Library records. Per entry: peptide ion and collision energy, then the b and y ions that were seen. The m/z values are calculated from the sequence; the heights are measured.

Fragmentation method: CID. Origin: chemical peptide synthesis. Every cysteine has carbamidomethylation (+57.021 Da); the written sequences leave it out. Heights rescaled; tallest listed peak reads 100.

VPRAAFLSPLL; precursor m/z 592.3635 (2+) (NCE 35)
245.186=7 <y(2)>
342.239=65 <y(3)>
353.230=2 <b(3)>
429.271=44 <y(4)>
470.274=34 <b(9)^2>
495.304=11 <b(5)>
526.816=73 <b(10)^2>
542.355=11 <y(5)>
642.372=10 <b(6)>
689.423=6 <y(6)>
755.456=53 <b(7)>
831.497=2 <y(8)>
842.488=100 <b(8)>
939.541=2 <b(9)>
987.599=1 <y(9)>
1052.625=4 <b(10)>

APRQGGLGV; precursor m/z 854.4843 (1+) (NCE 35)
325.198=10 <b(3)>
453.257=5 <b(4)>
510.278=3 <b(5)>
530.293=6 <y(6)>
567.300=4 <b(6)>
680.384=6 <b(7)>
686.394=100 <y(7)>
737.405=18 <b(8)>
783.447=5 <y(8)>

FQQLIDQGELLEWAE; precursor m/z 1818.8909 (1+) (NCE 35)
630.361=2 <b(5)>
745.388=3 <b(6)>
760.388=2 <y(6)>
873.446=5 <b(7)>
930.468=3 <b(8)>
946.452=7 <y(8)>
1059.510=17 <b(9)>
1074.510=14 <y(9)>
1172.595=34 <b(10)>
1189.537=10 <y(10)>
1285.679=43 <b(11)>
1302.621=5 <y(11)>
1414.721=79 <b(12)>
1415.705=22 <y(12)>
1543.764=11 <y(13)>
1600.801=100 <b(13)>
1671.822=82 <y(14)>

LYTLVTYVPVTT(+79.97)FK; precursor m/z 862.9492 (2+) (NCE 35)
277.155=3 <b(2)>
294.181=3 <y(2)>
378.202=6 <b(3)>
475.195=3 <y(3)>
491.286=6 <b(4)>
568.275=2 <y(9)^2>
576.243=5 <y(4)>
590.355=18 <b(5)>
617.810=3 <y(10)^2>
674.352=19 <y(11)^2>
675.311=7 <y(5)>
691.403=13 <b(6)>
724.875=4 <y(12)^2>
772.364=100 <y(6)>
806.407=22 <y(13)^2>
854.466=5 <b(7)>
871.432=29 <y(7)>
953.534=17 <b(8)>
1034.496=51 <y(8)>
1135.543=100 <y(9)>
1149.655=1 <b(10)>
1234.612=23 <y(10)>
1250.703=2 <b(11)>
1347.696=4 <y(11)>
1448.744=2 <y(12)>
1578.786=2 <b(13)>

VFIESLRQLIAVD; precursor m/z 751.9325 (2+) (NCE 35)
304.150=3 <y(3)>
417.234=2 <y(4)>
530.318=3 <y(5)>
543.819=5 <b(9)^2>
572.322=2 <y(10)^2>
600.361=18 <b(10)^2>
628.864=9 <y(11)^2>
635.880=64 <b(11)^2>
658.377=1 <y(6)>
685.414=100 <b(12)^2>
845.488=1 <b(7)>
1086.631=6 <b(9)>
1143.637=1 <y(10)>
1199.715=14 <b(10)>
1256.721=1 <y(11)>
1270.752=6 <b(11)>

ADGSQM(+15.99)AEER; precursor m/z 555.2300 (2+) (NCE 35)
175.119=17 <y(1)>
187.071=7 <b(2)>
244.093=10 <b(3)>
304.162=48 <y(2)>
331.125=7 <b(4)>
390.171=14 <y(6)^2>
433.204=45 <y(3)>
459.183=14 <b(5)>
462.198=100 <y(8)^2>
504.241=69 <y(4)>
519.711=28 <y(9)^2>
606.219=14 <b(6)>
651.277=69 <y(5)>
677.256=14 <b(7)>
779.335=55 <y(6)>
806.299=24 <b(8)>
866.367=14 <y(7)>
923.389=28 <y(8)>
935.341=14 <b(9)>